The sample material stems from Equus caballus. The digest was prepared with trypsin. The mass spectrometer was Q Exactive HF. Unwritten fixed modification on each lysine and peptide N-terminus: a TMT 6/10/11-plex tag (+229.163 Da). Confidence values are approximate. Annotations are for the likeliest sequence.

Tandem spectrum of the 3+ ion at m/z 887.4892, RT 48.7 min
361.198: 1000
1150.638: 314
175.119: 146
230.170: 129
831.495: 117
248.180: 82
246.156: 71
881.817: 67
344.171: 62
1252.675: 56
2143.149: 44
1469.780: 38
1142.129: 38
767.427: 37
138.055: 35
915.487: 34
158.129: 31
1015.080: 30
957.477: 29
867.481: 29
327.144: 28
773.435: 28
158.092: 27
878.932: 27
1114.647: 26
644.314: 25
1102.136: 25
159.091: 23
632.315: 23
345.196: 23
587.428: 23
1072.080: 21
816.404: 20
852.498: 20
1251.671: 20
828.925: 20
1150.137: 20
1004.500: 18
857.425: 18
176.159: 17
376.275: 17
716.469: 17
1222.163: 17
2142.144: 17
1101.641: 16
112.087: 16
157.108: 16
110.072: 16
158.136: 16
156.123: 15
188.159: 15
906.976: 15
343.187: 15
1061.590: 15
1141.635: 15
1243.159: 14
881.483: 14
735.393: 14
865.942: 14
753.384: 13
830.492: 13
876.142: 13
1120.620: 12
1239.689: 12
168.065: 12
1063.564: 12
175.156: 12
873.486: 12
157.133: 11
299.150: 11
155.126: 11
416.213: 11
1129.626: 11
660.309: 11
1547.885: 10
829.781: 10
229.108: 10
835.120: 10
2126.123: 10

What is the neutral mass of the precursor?
2659.446 Da, calculated as (m/z − 1.00728) × 3.

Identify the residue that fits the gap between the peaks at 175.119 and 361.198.
Gap of 186.079 observed, consistent with residue mass 186.079 for tryptophan (W).

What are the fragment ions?
175.119 y1 +R, 361.198 y2 +W, 632.315 y5 +VGD, 957.477 y8 +PVE, 915.487 y13^2, 587.428 b1 +K, 716.469 b2 +E, 831.495 b3 +D, 1061.590 b5 +TE, 1547.885 b7 +KE, 852.498 b8^2 +R, 1015.080 b11^2 +PVE, 1150.638 b14^2 +VGD, 157.108 y1-18, 158.092 y1-17, 343.187 y2-18, 344.171 y2-17, 906.976 y13-17^2, 1141.635 b14-18^2, 1142.129 b14-17^2, 881.483 precursor-18^3, 881.817 precursor-17^3, 112.087 imm R-17, 159.091 imm W, 230.170 tag ion

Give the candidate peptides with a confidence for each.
{"KEDTEKERPVEVGDWR": 0.99}